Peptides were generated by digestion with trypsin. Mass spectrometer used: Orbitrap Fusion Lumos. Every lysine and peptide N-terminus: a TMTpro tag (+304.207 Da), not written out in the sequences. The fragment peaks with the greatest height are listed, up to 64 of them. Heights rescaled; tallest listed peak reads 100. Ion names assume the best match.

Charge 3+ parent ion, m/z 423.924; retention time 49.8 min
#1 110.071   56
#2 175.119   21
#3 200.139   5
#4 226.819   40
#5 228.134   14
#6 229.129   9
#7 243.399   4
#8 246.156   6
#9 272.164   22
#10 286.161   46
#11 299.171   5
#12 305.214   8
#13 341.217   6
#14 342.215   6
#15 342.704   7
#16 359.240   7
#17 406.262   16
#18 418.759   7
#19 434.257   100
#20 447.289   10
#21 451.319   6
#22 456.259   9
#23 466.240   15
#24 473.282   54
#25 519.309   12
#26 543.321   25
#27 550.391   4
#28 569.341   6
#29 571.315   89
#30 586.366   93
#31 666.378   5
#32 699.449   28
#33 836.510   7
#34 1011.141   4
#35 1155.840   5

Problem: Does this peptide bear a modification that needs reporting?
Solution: No, there is none to report.

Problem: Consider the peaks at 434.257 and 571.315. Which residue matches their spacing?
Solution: The spacing comes out at 137.058. That corresponds to histidine (H), residue mass 137.059.

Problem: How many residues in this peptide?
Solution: Length: 8 residues.

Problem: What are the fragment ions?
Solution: 175.12 y1; 246.16 y2; 359.24 y3; 473.28 y4; 586.37 y5; 699.45 y6; 836.51 y7; 418.76 y7²⁺; 434.26 b1; 571.32 b2; 286.16 b2²⁺; 342.70 b3²⁺; 229.13 y2-NH3; 342.22 y3-NH3; 569.34 y5-NH3; 406.26 a1; 543.32 a2; 200.14 internal IN-CO; 228.13 internal IN; 299.17 internal NLA; 341.22 internal IIN; 110.07 imm(H); 305.21 cleaved tag

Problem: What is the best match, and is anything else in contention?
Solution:
#1 EHIINLAR (very high, 99%)

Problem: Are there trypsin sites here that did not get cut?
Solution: Zero missed sites.